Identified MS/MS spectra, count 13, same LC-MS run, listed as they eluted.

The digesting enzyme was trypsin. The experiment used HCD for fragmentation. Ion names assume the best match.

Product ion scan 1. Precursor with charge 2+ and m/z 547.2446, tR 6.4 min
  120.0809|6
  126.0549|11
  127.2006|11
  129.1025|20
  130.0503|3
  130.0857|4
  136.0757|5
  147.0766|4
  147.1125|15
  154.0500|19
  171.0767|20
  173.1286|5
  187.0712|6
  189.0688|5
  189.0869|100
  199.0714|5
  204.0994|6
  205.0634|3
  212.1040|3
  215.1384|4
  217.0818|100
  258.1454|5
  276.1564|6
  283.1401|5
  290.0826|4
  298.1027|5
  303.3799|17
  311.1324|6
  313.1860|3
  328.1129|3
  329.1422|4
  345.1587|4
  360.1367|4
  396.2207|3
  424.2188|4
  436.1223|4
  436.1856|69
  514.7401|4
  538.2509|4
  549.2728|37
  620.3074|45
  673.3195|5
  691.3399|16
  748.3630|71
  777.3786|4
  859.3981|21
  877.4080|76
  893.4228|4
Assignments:
* 147.11 = y1 +K
* 276.16 = y2 +E
* 436.19 = y3 +C[Carbamidomethyl]
* 549.27 = y4 +I
* 620.31 = y5 +A
* 691.34 = y6 +A
* 748.36 = y7 +G
* 877.41 = y8 +E
* 217.08 = b2 +SE
* 129.10 = y1-H2O
* 130.09 = y1-NH3
* 258.15 = y2-H2O
* 859.40 = y8-H2O
* 199.07 = b2-H2O
* 328.11 = b3-H2O
* 189.09 = a2
* 187.07 = internal-EG
* 290.08 = internal-C[Carbamidomethyl]E
* 313.19 = internal-GAAI
* 345.16 = internal-AIC[Carbamidomethyl]
Top hit: SEEGAAIC[Carbamidomethyl]EK - confident, 99%
Formula: C43H72N12O19S
Precursor error: -1.0 ppm
Bond coverage: 8 of 9
Measured neutral mass: 1092.475 Da

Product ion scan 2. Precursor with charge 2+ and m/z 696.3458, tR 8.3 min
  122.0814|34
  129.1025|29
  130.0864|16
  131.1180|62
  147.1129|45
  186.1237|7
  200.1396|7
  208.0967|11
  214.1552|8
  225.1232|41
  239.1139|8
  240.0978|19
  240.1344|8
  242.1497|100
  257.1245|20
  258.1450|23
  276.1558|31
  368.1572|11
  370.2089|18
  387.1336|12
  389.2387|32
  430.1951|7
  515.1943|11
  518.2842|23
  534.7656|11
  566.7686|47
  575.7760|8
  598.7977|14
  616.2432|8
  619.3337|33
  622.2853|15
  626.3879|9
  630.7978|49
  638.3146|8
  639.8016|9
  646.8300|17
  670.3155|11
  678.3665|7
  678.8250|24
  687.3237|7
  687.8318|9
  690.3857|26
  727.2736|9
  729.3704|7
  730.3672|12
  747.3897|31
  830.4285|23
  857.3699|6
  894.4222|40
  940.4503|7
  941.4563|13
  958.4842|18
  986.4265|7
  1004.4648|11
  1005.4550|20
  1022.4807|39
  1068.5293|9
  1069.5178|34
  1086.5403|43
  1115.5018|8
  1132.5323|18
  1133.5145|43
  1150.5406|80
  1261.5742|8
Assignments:
* 147.11 = y1 +K
* 276.16 = y2 +E
* 389.24 = y3 +L
* 518.28 = y4 +E
* 619.33 = y5 +T
* 747.39 = y6 +Q
* 894.42 = y7 +M[Oxidation]
* 1022.48 = y8 +Q
* 1150.54 = y9 +Q
* 575.78 = y9(2+)
* 639.80 = y10(2+) +Q
* 242.15 = b2 +IQ
* 370.21 = b3 +Q
* 129.10 = y1-H2O
* 130.09 = y1-NH3
* 258.15 = y2-H2O
* 729.37 = y6-H2O
* 730.37 = y6-NH3
* 830.43 = y7-CH4SO
* 958.48 = y8-CH4SO
* 1004.46 = y8-H2O
* 1005.46 = y8-NH3
* 1086.54 = y9-CH4SO
* 1132.53 = y9-H2O
* 1133.51 = y9-NH3
* 566.77 = y9-H2O(2+)
* 1261.57 = y10-NH3
* 630.80 = y10-H2O(2+)
* 225.12 = b2-NH3
* 986.43 = b8-NH3
* 214.16 = a2
* 687.83 = parent-NH3(2+)
* 257.12 = internal-QQ
Top hit: IQQQM[Oxidation]QTELEK - confident, 99%
Formula: C57H98N16O22S
Precursor error: +0.6 ppm
Bond coverage: 10 of 10
Measured neutral mass: 1390.677 Da

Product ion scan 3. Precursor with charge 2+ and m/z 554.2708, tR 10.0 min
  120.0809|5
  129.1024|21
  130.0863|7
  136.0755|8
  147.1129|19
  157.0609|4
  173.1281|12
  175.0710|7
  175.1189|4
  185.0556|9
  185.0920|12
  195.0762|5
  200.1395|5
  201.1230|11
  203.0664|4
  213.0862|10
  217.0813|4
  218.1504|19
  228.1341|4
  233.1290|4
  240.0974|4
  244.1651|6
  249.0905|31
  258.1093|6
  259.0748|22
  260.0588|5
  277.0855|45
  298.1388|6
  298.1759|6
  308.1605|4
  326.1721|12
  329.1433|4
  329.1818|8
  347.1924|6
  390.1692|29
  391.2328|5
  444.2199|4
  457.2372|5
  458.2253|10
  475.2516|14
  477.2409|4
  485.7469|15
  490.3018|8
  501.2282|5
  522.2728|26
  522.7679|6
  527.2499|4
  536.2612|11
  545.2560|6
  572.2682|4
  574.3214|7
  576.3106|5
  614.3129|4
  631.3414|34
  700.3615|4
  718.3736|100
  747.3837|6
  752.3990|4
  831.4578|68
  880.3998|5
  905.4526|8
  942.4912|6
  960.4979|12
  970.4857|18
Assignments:
* 147.11 = y1 +K
* 218.15 = y2 +A
* 347.19 = y3 +E
* 475.25 = y4 +Q
* 574.32 = y5 +V
* 631.34 = y6 +G
* 718.37 = y7 +S
* 831.46 = y8 +L
* 960.50 = y9 +E
* 277.09 = b2 +M[Oxidation]E
* 390.17 = b3 +L
* 129.10 = y1-H2O
* 130.09 = y1-NH3
* 200.14 = y2-H2O
* 201.12 = y2-NH3
* 329.18 = y3-H2O
* 457.24 = y4-H2O
* 458.23 = y4-NH3
* 614.31 = y6-NH3
* 700.36 = y7-H2O
* 942.49 = y9-H2O
* 213.09 = b2-CH4SO
* 259.07 = b2-H2O
* 326.17 = b3-CH4SO
* 249.09 = a2
* 522.27 = parent-CH4SO(2+)
* 228.13 = internal-VQ
* 240.10 = internal-QE-H2O
* 258.11 = internal-QE
* 329.14 = internal-QEA
Top hit: M[Oxidation]ELSGVQEAK - confident, 99%
Formula: C45H78N12O18S
Precursor error: -0.7 ppm
Bond coverage: 9 of 9
Measured neutral mass: 1106.527 Da

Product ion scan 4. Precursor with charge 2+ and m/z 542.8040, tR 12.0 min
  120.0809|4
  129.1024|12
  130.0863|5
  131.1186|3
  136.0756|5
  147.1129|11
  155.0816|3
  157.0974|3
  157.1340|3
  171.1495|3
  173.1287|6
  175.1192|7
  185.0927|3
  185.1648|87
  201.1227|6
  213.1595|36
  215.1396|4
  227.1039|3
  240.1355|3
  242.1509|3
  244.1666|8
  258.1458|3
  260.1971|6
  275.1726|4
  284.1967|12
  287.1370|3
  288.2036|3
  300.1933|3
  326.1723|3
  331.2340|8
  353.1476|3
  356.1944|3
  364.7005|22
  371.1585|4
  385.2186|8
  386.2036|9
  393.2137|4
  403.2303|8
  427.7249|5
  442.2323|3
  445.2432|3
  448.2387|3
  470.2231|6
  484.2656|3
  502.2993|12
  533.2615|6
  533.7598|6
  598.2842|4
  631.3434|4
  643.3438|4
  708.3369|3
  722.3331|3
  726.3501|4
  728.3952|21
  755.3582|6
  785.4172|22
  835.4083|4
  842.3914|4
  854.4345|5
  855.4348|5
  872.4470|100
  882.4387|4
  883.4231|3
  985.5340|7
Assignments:
* 147.11 = y1 +K
* 275.17 = y2 +Q
* 403.23 = y3 +Q
* 502.30 = y4 +V
* 631.34 = y5 +E
* 728.40 = y6 +P
* 364.70 = y6(2+)
* 785.42 = y7 +G
* 393.21 = y7(2+)
* 872.45 = y8 +S
* 985.53 = y9 +L
* 213.16 = b2 +VL
* 300.19 = b3 +S
* 129.10 = y1-H2O
* 130.09 = y1-NH3
* 258.15 = y2-NH3
* 385.22 = y3-H2O
* 386.20 = y3-NH3
* 854.43 = y8-H2O
* 427.72 = y8-H2O(2+)
* 484.27 = y9-H2O(2+)
* 185.16 = a2
* 155.08 = internal-GP
* 173.13 = internal-LS-CO
* 201.12 = internal-LS
* 227.10 = internal-PE
* 326.17 = internal-PEV
* 356.19 = internal-VQQ
* 371.16 = internal-SGPE
* 855.43 = y8-H2O M+1
Top hit: VLSGPEVQQK - confident, 99%
Formula: C47H81N13O16
Precursor error: +0.9 ppm
Bond coverage: 9 of 9
Measured neutral mass: 1083.593 Da

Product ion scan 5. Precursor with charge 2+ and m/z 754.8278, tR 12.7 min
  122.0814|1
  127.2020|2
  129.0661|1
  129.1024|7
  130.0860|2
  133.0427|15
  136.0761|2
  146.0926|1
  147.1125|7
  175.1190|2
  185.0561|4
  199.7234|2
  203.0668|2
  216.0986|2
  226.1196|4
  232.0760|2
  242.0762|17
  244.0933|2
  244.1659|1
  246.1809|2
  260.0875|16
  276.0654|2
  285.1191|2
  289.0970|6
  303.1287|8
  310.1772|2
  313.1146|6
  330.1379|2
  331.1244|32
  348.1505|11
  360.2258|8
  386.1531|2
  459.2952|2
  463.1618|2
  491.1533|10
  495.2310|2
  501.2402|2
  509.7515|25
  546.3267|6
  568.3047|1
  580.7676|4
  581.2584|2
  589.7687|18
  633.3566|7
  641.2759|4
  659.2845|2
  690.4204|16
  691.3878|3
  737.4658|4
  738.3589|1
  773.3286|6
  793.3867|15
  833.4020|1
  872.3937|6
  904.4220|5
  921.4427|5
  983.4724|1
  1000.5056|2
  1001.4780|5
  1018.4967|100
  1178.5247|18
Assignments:
* 147.11 = y1 +K
* 246.18 = y2 +V
* 360.23 = y3 +N
* 459.30 = y4 +V
* 546.33 = y5 +S
* 633.36 = y6 +S
* 793.39 = y7 +C[Carbamidomethyl]
* 921.44 = y8 +Q
* 1018.50 = y9 +P
* 509.75 = y9(2+)
* 1178.52 = y10 +C[Carbamidomethyl]
* 589.77 = y10(2+)
* 203.07 = b2 +DS
* 260.09 = b3 +G
* 331.12 = b4 +A
* 491.15 = b5 +C[Carbamidomethyl]
* 129.10 = y1-H2O
* 130.09 = y1-NH3
* 904.42 = y8-NH3
* 1001.48 = y9-NH3
* 501.24 = y9-NH3(2+)
* 580.77 = y10-H2O(2+)
* 581.26 = y10-NH3(2+)
* 185.06 = b2-H2O
* 242.08 = b3-H2O
* 313.11 = b4-H2O
* 303.13 = a4
* 463.16 = a5
* 129.07 = internal-GA
* 216.10 = internal-SGA
* 226.12 = internal-PQ
* 232.08 = internal-AC[Carbamidomethyl]
* 289.10 = internal-QC[Carbamidomethyl]
* 659.28 = internal-PQC[Carbamidomethyl]SSV
* 133.04 = C(cam) immonium
Top hit: DSGAC[Carbamidomethyl]PQC[Carbamidomethyl]SSVNVK - confident, 99%
Formula: C58H97N19O24S2
Precursor error: +1.0 ppm
Bond coverage: 12 of 13
Measured neutral mass: 1507.641 Da

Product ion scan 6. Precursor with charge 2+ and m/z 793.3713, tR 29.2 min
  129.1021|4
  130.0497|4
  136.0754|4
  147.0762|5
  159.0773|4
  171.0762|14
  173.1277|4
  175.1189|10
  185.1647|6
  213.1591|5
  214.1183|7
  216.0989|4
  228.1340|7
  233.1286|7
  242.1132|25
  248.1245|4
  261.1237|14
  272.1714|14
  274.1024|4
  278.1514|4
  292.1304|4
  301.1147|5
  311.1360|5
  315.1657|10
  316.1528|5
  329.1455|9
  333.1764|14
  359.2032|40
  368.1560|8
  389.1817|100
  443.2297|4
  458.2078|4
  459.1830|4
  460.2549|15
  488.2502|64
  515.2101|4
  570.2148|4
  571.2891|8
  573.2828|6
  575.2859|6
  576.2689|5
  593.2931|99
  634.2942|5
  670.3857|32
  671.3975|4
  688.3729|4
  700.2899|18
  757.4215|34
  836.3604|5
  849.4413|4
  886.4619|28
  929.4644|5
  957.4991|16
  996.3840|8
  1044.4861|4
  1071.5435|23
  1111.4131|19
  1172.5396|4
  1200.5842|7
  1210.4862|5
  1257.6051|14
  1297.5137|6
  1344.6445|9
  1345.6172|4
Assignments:
* 175.12 = y1 +R
* 272.17 = y2 +P
* 359.20 = y3 +S
* 670.39 = y6 +PTI
* 757.42 = y7 +S
* 886.46 = y8 +E
* 957.50 = y9 +A
* 1071.54 = y10 +N
* 1200.58 = y11 +E
* 1257.61 = y12 +G
* 1344.64 = y13 +S
* 171.08 = b2 +[Acetyl]-AG
* 242.11 = b3 +A
* 329.15 = b4 +S
* 515.21 = b6 +GE
* 700.29 = b8 +NA
* 311.14 = b4-H2O
* 368.16 = b5-H2O
* 996.38 = b11-NH3
* 214.12 = a3
* 216.10 = internal-GAS
* 274.10 = internal-SGE
* 301.11 = internal-GEN
Top hit: [Acetyl]-AGASGENAESPTISPR - fairly confident, 90%
Formula: C64H104N20O27
Precursor error: -6.3 ppm
Bond coverage: 12 of 15
Measured neutral mass: 1584.728 Da

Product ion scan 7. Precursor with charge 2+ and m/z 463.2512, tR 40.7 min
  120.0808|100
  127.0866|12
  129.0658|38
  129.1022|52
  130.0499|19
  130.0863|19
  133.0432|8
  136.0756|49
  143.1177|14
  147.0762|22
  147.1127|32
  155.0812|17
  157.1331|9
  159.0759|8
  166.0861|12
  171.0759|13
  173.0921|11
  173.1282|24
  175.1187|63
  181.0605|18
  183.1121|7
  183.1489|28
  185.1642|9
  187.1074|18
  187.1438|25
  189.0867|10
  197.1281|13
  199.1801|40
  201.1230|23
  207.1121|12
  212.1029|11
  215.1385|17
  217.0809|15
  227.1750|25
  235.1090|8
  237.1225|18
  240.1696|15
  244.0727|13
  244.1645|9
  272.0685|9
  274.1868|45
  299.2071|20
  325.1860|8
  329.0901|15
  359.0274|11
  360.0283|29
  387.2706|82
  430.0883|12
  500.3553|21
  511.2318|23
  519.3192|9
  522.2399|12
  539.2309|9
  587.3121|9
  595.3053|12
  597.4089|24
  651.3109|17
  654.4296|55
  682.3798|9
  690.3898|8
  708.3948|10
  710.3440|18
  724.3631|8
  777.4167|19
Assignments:
* 175.12 = y1 +R
* 274.19 = y2 +V
* 387.27 = y3 +L
* 500.36 = y4 +I
* 597.41 = y5 +P
* 299.21 = y5(2+)
* 654.43 = y6 +G
* 272.07 = b2 +[Gln->pyro-Glu]-QC[Carbamidomethyl]
* 329.09 = b3 +G
* 539.23 = b5 +PI
* 244.07 = a2
* 511.23 = a5
* 133.04 = C(cam) immonium
Top hit: [Gln->pyro-Glu]-QC[Carbamidomethyl]GPILVR - confident, 99%
Formula: C40H68N12O11S
Precursor error: +2.9 ppm
Bond coverage: 6 of 7
Measured neutral mass: 924.488 Da

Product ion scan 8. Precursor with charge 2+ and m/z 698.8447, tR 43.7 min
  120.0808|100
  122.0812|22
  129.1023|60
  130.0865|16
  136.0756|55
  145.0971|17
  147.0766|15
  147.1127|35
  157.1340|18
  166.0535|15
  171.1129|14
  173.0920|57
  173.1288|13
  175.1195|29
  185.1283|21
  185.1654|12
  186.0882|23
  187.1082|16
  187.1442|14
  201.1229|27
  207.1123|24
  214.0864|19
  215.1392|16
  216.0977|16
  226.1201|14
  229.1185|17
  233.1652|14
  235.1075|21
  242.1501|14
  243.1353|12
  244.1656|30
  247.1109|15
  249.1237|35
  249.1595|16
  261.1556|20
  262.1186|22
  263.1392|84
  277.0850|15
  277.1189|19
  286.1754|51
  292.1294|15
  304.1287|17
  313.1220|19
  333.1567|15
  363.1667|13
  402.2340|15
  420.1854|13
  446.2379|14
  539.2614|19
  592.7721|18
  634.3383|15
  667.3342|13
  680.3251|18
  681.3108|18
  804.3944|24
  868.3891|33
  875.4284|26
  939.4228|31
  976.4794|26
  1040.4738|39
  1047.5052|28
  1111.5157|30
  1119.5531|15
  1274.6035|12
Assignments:
* 147.11 = y1 +K
* 261.16 = y3 +GG
* 868.39 = y8
* 939.42 = y9 +A
* 1040.47 = y10 +T
* 1111.52 = y11 +A
* 173.09 = b2 +TA
* 286.18 = b3 +I
* 129.10 = y1-H2O
* 130.09 = y1-NH3
* 187.11 = y2-NH3
* 804.39 = y8-CH4SO
* 875.43 = y9-CH4SO
* 976.48 = y10-CH4SO
* 145.10 = a2
Top hit: TAIATAAM[Oxidation]EM[Oxidation]LGGK - confident, 99%
Formula: C57H101N15O21S2
Precursor error: +0.8 ppm
Bond coverage: 7 of 13
Measured neutral mass: 1395.675 Da

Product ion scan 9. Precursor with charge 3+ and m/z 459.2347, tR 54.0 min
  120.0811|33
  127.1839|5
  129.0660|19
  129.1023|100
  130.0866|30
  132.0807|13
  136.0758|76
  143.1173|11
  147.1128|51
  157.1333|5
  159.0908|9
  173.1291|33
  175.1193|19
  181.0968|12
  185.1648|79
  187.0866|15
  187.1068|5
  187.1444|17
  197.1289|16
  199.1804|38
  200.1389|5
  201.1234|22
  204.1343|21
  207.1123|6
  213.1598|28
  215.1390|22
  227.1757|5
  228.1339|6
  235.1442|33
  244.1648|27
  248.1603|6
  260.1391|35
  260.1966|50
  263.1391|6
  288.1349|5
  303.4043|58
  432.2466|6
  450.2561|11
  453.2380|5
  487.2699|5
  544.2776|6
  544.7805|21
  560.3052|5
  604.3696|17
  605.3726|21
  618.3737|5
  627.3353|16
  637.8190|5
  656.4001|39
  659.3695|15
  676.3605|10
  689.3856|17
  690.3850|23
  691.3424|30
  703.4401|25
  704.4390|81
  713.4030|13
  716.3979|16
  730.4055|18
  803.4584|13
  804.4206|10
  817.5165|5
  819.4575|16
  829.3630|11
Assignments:
* 147.11 = y1 +K
* 260.20 = y2 +I
* 432.25 = y4 +GD
* 560.31 = y5 +Q
* 659.37 = y6 +V
* 730.41 = y7 +A
* 487.27 = y9(2+) +DK
* 544.78 = y10(2+) +D
* 637.82 = y11(2+) +W
* 288.13 = b2 +TW
* 129.10 = y1-H2O
* 130.09 = y1-NH3
* 260.14 = a2
* 453.24 = parent-H2O(3+)
* 159.09 = W immonium
Top hit: TWDDKAVQGDIK - confident, 99%
Formula: C60H94N16O21
Precursor error: +3.1 ppm
Bond coverage: 9 of 11
Measured neutral mass: 1374.682 Da

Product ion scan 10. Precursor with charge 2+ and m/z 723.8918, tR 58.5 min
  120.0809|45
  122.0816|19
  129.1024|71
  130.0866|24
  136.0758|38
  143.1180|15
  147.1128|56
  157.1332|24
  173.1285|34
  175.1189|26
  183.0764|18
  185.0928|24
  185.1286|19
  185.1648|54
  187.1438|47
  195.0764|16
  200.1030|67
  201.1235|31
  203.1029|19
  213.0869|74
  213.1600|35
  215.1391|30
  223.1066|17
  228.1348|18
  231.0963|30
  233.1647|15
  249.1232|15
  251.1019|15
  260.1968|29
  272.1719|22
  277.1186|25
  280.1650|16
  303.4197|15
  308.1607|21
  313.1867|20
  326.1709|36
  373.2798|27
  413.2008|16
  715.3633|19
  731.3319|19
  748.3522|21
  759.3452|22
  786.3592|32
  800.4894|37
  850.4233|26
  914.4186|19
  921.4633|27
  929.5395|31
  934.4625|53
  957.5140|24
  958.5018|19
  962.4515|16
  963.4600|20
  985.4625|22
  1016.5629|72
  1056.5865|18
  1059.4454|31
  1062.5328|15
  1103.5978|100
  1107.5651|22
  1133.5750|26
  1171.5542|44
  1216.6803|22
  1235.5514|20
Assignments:
* 147.11 = y1 +K
* 260.20 = y2 +L
* 373.28 = y3 +L
* 800.49 = y7
* 929.54 = y8 +E
* 1016.56 = y9 +S
* 1103.60 = y10 +S
* 1216.68 = y11 +L
* 231.10 = b2 +ET
* 129.10 = y1-H2O
* 130.09 = y1-NH3
* 213.09 = b2-H2O
* 326.17 = b3-H2O
* 413.20 = b4-H2O
* 203.10 = a2
* 313.19 = internal-QAL
Top hit: ETLSSEDQALLLK - confident, 99%
Formula: C62H107N15O24
Precursor error: +5.3 ppm
Bond coverage: 8 of 12
Measured neutral mass: 1445.769 Da
Apparently also in the isolation window: IVSYAQGFM[Oxidation]LM[Oxidation]R, 2+, precursor 724.35. Ions: y1 175.12, b2 213.16, y6 786.36, y7 914.42, y8 985.46, y10 1235.55

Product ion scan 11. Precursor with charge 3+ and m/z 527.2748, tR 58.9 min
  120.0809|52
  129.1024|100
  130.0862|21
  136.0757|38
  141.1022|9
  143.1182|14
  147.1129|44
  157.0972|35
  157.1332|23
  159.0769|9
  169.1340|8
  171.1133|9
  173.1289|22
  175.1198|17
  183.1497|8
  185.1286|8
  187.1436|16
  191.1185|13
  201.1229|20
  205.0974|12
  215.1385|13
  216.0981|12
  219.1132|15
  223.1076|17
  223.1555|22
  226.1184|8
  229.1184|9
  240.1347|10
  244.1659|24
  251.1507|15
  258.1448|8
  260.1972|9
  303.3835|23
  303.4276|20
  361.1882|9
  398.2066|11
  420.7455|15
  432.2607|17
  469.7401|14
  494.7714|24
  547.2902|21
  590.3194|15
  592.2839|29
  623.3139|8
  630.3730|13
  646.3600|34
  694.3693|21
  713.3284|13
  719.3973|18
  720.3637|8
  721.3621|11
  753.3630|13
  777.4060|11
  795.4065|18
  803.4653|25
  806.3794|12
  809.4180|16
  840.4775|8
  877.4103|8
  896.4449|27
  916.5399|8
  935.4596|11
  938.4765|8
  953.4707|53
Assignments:
* 147.11 = y1 +K
* 590.32 = y5
* 494.77 = y9(2+)
* 592.28 = b5
* 806.38 = b7 +VD
* 877.41 = b8 +A
* 129.10 = y1-H2O
* 130.09 = y1-NH3
* 258.14 = y2-NH3
* 136.08 = Y immonium
Top hit: RGYTNVDALDVTQK - fairly confident, 90%
Formula: C67H110N20O24
Precursor error: +1.5 ppm
Bond coverage: 5 of 13
Measured neutral mass: 1578.803 Da

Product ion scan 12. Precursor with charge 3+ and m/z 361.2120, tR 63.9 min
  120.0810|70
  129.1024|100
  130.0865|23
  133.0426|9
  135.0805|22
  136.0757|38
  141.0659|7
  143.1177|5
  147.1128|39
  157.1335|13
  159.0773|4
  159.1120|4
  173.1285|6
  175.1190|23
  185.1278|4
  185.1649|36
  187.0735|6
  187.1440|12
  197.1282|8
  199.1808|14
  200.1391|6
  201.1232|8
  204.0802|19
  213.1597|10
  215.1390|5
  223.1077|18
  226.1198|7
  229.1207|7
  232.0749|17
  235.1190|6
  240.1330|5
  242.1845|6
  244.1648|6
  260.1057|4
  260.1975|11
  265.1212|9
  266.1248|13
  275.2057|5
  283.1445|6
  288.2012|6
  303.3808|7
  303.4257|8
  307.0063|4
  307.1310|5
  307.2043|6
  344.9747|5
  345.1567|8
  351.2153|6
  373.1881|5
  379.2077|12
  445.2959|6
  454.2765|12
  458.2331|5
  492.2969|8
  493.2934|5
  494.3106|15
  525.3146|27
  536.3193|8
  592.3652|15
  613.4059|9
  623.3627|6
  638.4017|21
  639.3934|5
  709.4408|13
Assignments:
* 147.11 = y1 +K
* 260.20 = y2 +L
* 454.28 = y4 +GH
* 525.31 = y5 +A
* 638.40 = y6 +I
* 709.44 = y7 +A
* 213.16 = b2 +LV
* 373.19 = b3 +C[Carbamidomethyl]
* 129.10 = y1-H2O
* 130.09 = y1-NH3
* 242.18 = y2-H2O
* 185.16 = a2
* 266.12 = internal-AGH
* 345.16 = internal-C[Carbamidomethyl]AI
* 379.21 = internal-IAGH
* 133.04 = C(cam) immonium
Top hit: LVC[Carbamidomethyl]AIAGHLK - confident, 99%
Formula: C48H84N14O12S
Precursor error: +2.6 ppm
Bond coverage: 7 of 9
Measured neutral mass: 1080.614 Da

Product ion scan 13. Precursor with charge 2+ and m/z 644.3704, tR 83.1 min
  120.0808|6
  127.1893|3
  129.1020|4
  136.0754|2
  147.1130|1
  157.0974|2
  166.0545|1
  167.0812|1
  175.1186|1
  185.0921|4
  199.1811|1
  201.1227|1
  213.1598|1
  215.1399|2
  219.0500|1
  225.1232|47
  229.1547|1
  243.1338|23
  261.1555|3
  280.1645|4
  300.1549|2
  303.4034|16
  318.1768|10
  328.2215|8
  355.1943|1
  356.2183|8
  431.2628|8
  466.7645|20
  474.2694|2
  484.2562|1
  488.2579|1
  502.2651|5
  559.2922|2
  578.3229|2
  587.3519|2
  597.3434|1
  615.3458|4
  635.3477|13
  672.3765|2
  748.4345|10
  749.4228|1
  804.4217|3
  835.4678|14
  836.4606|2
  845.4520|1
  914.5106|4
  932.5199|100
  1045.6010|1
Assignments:
* 147.11 = y1 +K
* 261.16 = y3 +GG
* 318.18 = y4 +G
* 431.26 = y5 +I
* 635.35 = y7 +GF
* 748.43 = y8 +L
* 835.47 = y9 +S
* 932.52 = y10 +P
* 466.76 = y10(2+)
* 1045.60 = y11 +I
* 243.13 = b2 +[Acetyl]-SL
* 356.22 = b3 +I
* 129.10 = y1-H2O
* 914.51 = y10-H2O
* 225.12 = b2-H2O
* 215.14 = a2
* 328.22 = a3
* 157.10 = internal-PS-CO
* 167.08 = internal-PS-H2O
* 185.09 = internal-PS
* 201.12 = internal-SL
* 355.19 = internal-PSLG
* 502.27 = internal-PSLGF
* 615.35 = internal-PSLGFI
* 120.08 = F immonium
Top hit: [Acetyl]-SLIPSLGFIGGGK - confident, 99%
Formula: C60H98N14O17
Precursor error: +2.2 ppm
Bond coverage: 9 of 12
Measured neutral mass: 1286.726 Da